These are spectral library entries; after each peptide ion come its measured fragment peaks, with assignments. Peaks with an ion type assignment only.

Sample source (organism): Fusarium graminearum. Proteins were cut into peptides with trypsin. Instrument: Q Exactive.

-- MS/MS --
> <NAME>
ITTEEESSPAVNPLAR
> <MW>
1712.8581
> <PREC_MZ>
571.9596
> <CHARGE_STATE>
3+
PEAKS
[1011.566:67] [y10]
[924.536:61] [y9]
[837.497:589] [y8]
[740.444:353] [y7]
[669.408:514] [y6]
[574.272:69] [b5]
[570.338:820] [y5]
[553.314:102] [y5-NH3]
[461.190:81] [int(TTEE)]
[456.294:1000] [y4]
[439.270:115] [y4-NH3]
[419.252:228] [y8++]
[382.210:64] [int(PAVN)]
[360.141:107] [int(TEE)]
[359.240:82] [y3]
[268.165:65] [int(PAV)]
[259.092:113] [int(EE)]
[246.157:89] [y2]
[241.083:101] [int(EE-H2O)]
[231.097:129] [int(TE)]
[228.651:114] [y4++]
[215.140:132] [b2]
[214.120:64] [int(VN)]
[203.103:76] [int(TT)]
[197.129:73] [b2-H2O]
[187.145:142] [a2]
[185.093:80] [int(SP)]
[175.120:220] [y1]
[169.098:229] [int(PA)]
[141.103:137] [int(PA-CO)]
P(correct): 0.99

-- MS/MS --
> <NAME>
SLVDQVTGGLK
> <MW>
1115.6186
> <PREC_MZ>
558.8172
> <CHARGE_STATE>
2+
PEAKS
[916.512:341] [y9]
[898.497:13] [y9-H2O]
[817.444:434] [y8]
[800.412:22] [b8]
[702.416:113] [y7]
[685.391:64] [y7-NH3]
[684.403:25] [y7-H2O]
[574.357:141] [y6]
[475.289:204] [y5]
[415.221:13] [b4]
[374.241:116] [y4]
[343.162:62] [int(VDQ)]
[342.707:15] [y7-H2O++]
[329.184:19] [int(QVT)]
[317.219:33] [y3]
[300.193:32] [b3]
[260.198:19] [y2]
[244.094:54] [int(DQ)]
[228.135:12] [int(QV)]
[216.099:19] [int(TGG)]
[215.103:38] [int(VD)]
[213.160:15] [int(LV)]
[201.124:501] [b2]
[200.140:11] [int(QV-CO)]
[187.108:41] [int(VD-CO)]
[185.166:26] [int(LV-CO)]
[173.129:1000] [a2]
[147.113:49] [y1]
[130.087:25] [y1-NH3]
[129.103:44] [y1-H2O]
[101.072:43] [imm. Q]
[86.097:211] [imm. L/I]
[84.082:22] [imm. K-NH3]
[84.045:16] [imm. Q-NH3]
P(correct): 0.99

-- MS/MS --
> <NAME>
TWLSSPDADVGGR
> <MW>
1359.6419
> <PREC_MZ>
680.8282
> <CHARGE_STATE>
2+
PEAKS
[1073.526:695] [y11]
[1055.506:34] [y11-H2O]
[960.441:779] [y10]
[942.432:31] [y10-H2O]
[873.410:302] [y9]
[786.375:600] [y8]
[689.325:59] [y7]
[574.295:278] [y6]
[488.249:28] [b4]
[470.239:32] [b4-H2O]
[437.210:39] [y9++]
[401.219:117] [b3]
[399.152:37] [int(PDAD)]
[393.692:56] [y8++]
[388.232:302] [y4]
[289.164:39] [y3]
[288.135:1000] [b2]
[260.140:780] [a2]
[201.124:49] [int(LS)]
[175.120:170] [y1]
[159.092:106] [imm. W]
[158.093:29] [y1-NH3]
P(correct): 0.99

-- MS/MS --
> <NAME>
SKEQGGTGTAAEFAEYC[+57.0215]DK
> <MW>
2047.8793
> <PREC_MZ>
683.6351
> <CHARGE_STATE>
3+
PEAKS
[1203.512:64] [y10]
[1132.468:138] [y9]
[1117.516:253] [b12]
[1061.427:299] [y8]
[1043.410:80] [y8-H2O]
[988.475:186] [b11]
[970.455:64] [b11-H2O]
[932.382:753] [y7]
[917.438:202] [b10]
[899.419:130] [b10-H2O]
[846.394:123] [b9]
[828.386:252] [b9-H2O]
[785.315:1000] [y6]
[745.354:64] [b8]
[714.277:559] [y5]
[696.264:173] [y5-H2O]
[585.235:718] [y4]
[473.234:61] [b4]
[459.216:83] [b10++]
[450.717:86] [b10-H2O++ iso1]
[450.214:81] [b10-H2O++]
[439.128:97] [int(YC[+57.0215]D)]
[422.171:605] [y3]
[414.695:104] [b9-H2O++]
[405.146:66] [y3-NH3]
[348.157:126] [int(AEF)]
[276.065:78] [int(C[+57.0215]D)]
[262.140:206] [y2]
[244.130:61] [y2-H2O]
[219.114:138] [int(FA)]
[216.135:114] [b2]
[201.088:271] [int(AE)]
[191.118:110] [int(FA-CO)]
[173.092:130] [b3++]
[159.077:69] [int(GT)]
[147.113:122] [y1]
P(correct): 0.99

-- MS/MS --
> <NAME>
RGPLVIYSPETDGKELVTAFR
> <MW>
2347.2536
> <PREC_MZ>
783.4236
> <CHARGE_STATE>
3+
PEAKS
[1462.739:258] [y13]
[1385.700:206] [b13]
[1328.707:447] [b12]
[1236.674:305] [y11]
[1135.622:427] [y10]
[1112.625:328] [b10]
[1084.619:135] [a10]
[1020.602:387] [y9]
[963.558:222] [y8]
[886.517:827] [b8]
[868.506:185] [b8-H2O]
[835.471:1000] [y7]
[822.419:254] [b15++ iso1]
[821.921:229] [b15++]
[813.426:122] [b15-NH3++]
[799.486:523] [b7]
[777.765:399] [p-NH3+++]
[777.426:244] [p-H2O+++]
[775.394:166] [y14++]
[731.883:302] [y13++]
[706.429:670] [y6]
[636.422:585] [b6]
[618.834:206] [y11++]
[608.426:159] [a6]
[593.338:330] [y5]
[523.336:527] [b5]
[510.796:216] [y9++]
[495.342:142] [a5]
[494.274:366] [y4]
[443.178:132] [int(PETD)]
[227.103:161] [int(PE)]
[199.108:128] [int(PE-CO)]
[186.124:184] [int(GK)]
[175.119:460] [y1]
P(correct): 0.99

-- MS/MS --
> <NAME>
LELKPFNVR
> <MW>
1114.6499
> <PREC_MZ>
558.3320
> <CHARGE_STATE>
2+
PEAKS
[873.533:155] [y7]
[760.449:131] [y6]
[743.426:13] [y6-NH3]
[728.440:21] [b6]
[632.353:1000] [y5]
[535.299:37] [y4]
[501.791:18] [y8++]
[492.786:56] [y8-H2O++]
[458.240:21] [int(PFNV)]
[437.271:11] [y7++]
[388.230:13] [y3]
[380.728:74] [y6++]
[372.214:20] [y6-NH3++]
[371.201:11] [y3-NH3]
[359.172:26] [int(PFN)]
[356.218:28] [b3]
[316.682:43] [y5++]
[243.134:350] [b2]
[242.187:162] [int(LK)]
[215.139:204] [a2]
[175.119:63] [y1]
[120.081:50] [imm. F]
[102.056:35] [imm. E]
[86.097:344] [imm. L/I]
[84.082:117] [imm. K-NH3]
[84.045:21] [imm. E-H2O]
P(correct): 0.99